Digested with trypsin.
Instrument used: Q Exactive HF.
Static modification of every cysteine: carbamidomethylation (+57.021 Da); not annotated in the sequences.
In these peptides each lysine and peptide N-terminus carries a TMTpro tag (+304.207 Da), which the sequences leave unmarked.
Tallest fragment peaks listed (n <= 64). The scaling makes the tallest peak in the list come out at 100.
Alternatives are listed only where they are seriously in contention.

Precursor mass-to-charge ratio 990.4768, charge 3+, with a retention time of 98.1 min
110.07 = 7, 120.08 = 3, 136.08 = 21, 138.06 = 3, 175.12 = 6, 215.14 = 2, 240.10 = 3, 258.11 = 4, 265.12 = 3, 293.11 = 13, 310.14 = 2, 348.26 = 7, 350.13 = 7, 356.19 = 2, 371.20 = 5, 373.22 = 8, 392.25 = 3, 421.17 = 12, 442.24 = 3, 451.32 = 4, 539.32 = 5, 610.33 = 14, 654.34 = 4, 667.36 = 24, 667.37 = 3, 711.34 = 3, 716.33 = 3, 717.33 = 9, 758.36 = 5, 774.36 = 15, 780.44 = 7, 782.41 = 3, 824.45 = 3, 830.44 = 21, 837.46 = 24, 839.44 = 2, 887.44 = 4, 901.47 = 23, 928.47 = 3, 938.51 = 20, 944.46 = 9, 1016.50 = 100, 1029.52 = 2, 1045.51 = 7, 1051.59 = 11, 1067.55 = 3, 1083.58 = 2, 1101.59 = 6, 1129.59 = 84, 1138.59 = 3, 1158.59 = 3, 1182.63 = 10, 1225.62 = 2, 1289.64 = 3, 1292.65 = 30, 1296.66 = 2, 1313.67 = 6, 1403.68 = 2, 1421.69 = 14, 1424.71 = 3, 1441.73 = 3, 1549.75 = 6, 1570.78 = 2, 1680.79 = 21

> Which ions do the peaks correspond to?
imm F (120.08), imm Y (136.08), y1 (175.12), LT internal (215.14), EQ-H2O internal (240.10), EQ internal (258.11), YE-CO internal (265.12), YE internal (293.11), YAD internal (350.13), y3-NH3 (356.19), y3 (373.22), b1 (392.25), YEQ internal (421.17), b2 (539.32), b3 (667.37), y6 (717.33), y7 (774.36), b4 (830.44), y8 (887.44), b5 (901.47), y9 (944.46), b6 (1016.50), y10 (1045.51), a7 (1101.59), b7 (1129.59), y11 (1158.59), y12 (1289.64), b8 (1292.65), b9-H2O (1403.68), b9 (1421.69), b10 (1549.75), b11 (1680.79)

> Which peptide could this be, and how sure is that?
#1 SFQYADIYEQMMLTGLGP[Oxidation]ACPTR (0.98)

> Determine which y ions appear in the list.
y1, y3, y6, y7, y8, y9, y10, y11 and y12.

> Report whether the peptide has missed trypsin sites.
No site was missed.